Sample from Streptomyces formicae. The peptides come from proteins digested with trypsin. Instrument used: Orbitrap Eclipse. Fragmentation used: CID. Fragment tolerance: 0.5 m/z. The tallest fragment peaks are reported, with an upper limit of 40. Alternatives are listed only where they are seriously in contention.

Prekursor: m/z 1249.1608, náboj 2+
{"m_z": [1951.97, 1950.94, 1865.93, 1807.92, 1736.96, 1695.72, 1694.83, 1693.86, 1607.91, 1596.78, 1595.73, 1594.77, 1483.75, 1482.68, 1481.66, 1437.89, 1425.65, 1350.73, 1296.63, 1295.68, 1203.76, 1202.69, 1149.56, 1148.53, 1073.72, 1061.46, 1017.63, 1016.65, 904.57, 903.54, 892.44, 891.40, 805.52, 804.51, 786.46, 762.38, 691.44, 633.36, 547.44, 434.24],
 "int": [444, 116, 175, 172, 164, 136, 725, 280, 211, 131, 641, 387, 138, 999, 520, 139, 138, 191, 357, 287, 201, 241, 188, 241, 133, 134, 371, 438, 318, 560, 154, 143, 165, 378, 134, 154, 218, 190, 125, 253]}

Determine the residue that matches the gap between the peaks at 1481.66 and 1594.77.
The residue mass of leucine or isoleucine (L/I) is 113.08, which matches the gap of 113.11.

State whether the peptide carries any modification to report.
Reportable modification: yes; a TMTpro tag on the N-terminus.

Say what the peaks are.
633.36 y6; 762.38 y7 +E; 891.40 y8 +E; 1061.46 y10 +GI; 1148.53 y11 +S; 1295.68 y12 +F; 1481.66 y14 +GE; 1594.77 y15 +L; 1693.86 y16 +V; 1950.94 y19 +GSI; 434.24 b1 +(+304.21)-E; 547.44 b2 +I; 691.44 b4 +GS; 804.51 b5 +I; 903.54 b6 +V; 1016.65 b7 +L; 1073.72 b8 +G; 1202.69 b9 +E; 786.46 b5-H2O; 805.52 b5 iso1; 904.57 b6 iso1; 1149.56 y11 iso1; 1203.76 b9 iso1

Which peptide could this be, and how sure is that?
1. (+304.21)-EIGSIVLGEFSGIEEGQSVSR (confidence 99%)

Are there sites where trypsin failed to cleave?
Missed sites: 0.

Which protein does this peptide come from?
ATP synthase subunit alpha (atpA, A0A291QG55), residues 74 to 94.

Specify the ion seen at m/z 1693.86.
It is y16 at m/z 1693.86: the last 16 residues (VLGEFSGIEEGQSVSR), charge 1+.

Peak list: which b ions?
b1, b2, b4, b5, b6, b7, b8 and b9.